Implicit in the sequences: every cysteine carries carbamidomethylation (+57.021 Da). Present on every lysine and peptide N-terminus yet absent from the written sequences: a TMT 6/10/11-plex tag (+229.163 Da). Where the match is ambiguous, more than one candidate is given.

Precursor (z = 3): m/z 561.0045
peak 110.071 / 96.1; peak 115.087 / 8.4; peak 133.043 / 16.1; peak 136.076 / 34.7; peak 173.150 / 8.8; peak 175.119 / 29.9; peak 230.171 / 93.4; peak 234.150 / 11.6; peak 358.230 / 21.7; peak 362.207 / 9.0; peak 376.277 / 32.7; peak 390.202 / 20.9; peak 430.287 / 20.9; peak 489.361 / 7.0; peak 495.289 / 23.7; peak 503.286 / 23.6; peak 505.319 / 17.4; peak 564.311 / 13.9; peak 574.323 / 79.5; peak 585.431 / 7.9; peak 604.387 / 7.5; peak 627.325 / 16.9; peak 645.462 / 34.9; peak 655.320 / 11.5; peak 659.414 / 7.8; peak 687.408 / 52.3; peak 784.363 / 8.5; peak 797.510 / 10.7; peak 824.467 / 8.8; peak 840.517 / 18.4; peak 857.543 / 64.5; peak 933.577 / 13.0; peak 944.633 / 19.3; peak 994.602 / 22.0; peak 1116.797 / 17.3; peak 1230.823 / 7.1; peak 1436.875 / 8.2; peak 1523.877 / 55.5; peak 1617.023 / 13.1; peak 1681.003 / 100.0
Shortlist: {"CLAIHPDKIR": "99%"}
Mods: only the fixed ones | Precursor error: +0.4 ppm | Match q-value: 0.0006 | Protein match: Echinoderm microtubule-associated protein-like 4 (EML4, Q9HC35) | Location: 314-323 | Organism: Homo sapiens | Residues the ladder does not order: P6-D7, K8-I9
Matched peaks:
ion	m/z
y1	175.119
y3	645.462
y5	857.543
y6	994.602
b1	390.202
b2	503.286
b3	574.323
b4	687.408
b5	824.467
y5-NH3	840.517
a1	362.207
a4	659.414
p	1681.003
Imm-H	110.071
Imm-C(cam)	133.043
intact tag	230.171

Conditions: The sample is from Homo sapiens. Experimental condition: strain: iPSC line with NKX2-1 GFP and SFTPC tdTomato reporters; material: iPSC-derived alveolar epithelial type 2 cells; genotype: doxycycline-inducible KRAS G12D in AAVS1; extract: whole proteome; tmt mix: doxycycline vs vehicle. The digestion used trypsin. The mass spectrometer used for acquisition was Q Exactive HF-X. Fragment peaks have been charge-reduced to 1+ wherever their charge could be determined.